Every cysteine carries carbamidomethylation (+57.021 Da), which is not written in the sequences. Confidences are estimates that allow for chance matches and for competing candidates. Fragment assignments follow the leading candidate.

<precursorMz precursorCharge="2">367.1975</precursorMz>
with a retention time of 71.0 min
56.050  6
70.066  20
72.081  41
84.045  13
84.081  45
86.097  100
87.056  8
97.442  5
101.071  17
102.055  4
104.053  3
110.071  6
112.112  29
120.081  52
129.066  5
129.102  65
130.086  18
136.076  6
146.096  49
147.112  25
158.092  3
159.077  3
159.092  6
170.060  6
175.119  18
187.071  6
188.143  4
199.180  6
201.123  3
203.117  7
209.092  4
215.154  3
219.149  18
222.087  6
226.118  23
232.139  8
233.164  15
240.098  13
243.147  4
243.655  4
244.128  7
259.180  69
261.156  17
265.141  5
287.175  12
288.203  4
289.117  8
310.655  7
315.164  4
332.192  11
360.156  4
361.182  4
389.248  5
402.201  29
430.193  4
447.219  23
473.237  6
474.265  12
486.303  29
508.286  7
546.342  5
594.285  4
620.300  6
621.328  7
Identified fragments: 84.081 -> imm K-NH3, 86.097 -> imm L/I, 87.056 -> imm N, 129.102 -> y1-H2O, 130.086 -> y1-NH3, 147.112 -> y1, 201.123 -> b2, 244.128 -> y2-NH3, 261.156 -> y2, 315.164 -> b3, 332.192 -> y3, 402.201 -> b4, 473.237 -> b5
Putative IDs:
1) SINSANK - likely, 75%
2) another sequence or form - long shot, 25%
Neutral mass: 732.380 Da

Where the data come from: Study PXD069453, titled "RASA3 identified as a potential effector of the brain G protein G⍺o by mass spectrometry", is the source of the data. The analysed material came from Mus musculus. Experimental condition: material: whole brain lysate immunoprecipitate; treatment: anti-Gαo IP, GTPγS; dose: 100 µM nucleotide; extract: gel plug in-gel tryptic digest. Protein digestion was performed with trypsin. Mass spectrometer: Q Exactive Plus. Fragmentation method: HCD.